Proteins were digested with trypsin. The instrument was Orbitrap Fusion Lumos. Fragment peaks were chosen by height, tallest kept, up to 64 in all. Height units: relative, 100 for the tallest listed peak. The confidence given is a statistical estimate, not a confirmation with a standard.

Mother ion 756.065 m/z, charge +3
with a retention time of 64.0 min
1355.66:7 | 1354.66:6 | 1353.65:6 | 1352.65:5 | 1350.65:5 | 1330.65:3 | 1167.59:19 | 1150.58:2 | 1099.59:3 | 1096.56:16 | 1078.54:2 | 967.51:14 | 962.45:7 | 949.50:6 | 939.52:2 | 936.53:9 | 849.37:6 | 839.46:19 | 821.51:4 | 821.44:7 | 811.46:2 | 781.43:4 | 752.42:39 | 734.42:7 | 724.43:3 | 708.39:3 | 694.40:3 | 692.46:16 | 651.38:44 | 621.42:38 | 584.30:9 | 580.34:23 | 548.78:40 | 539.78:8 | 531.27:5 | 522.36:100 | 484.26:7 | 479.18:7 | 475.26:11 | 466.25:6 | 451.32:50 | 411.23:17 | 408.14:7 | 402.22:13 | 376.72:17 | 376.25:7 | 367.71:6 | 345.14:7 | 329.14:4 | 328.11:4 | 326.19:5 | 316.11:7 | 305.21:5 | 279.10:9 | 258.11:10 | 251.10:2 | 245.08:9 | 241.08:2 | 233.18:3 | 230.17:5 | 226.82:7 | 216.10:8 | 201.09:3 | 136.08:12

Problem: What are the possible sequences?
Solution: (tmtpro)-AGFATSQEAYDEAVAK(tmtpro) (0.99)

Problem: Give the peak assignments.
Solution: 522.36: y2; 451.32: y1; 651.38: b4; 752.42: b5; 621.42: y3; 580.34: b3; 1167.59: b9; 839.46: b6; 692.46: y4; 1096.56: b8; 967.51: b7; 136.08: imm Y; 258.11: internal QE; 936.53: y6; 279.10: internal YD; 245.08: internal DE; 216.10: internal SQ; 345.14: internal SQE; 376.25: b1; 408.14: internal YDE; 316.11: internal DEA; 821.44: b6-H2O; 734.42: b5-H2O; 479.18: internal EAYD; 949.50: b7-H2O; 305.21: cleaved tag; 329.14: internal QEA; 201.09: internal EA; 1099.59: y7; 1330.65: b10; 724.43: a5; 1150.58: b9-NH3; 811.46: a6; 251.10: internal YD-CO; 939.52: a7

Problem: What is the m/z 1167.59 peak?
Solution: m/z 1167.59: b9, the first 9 residues (AGFATSQEA), charge 1+.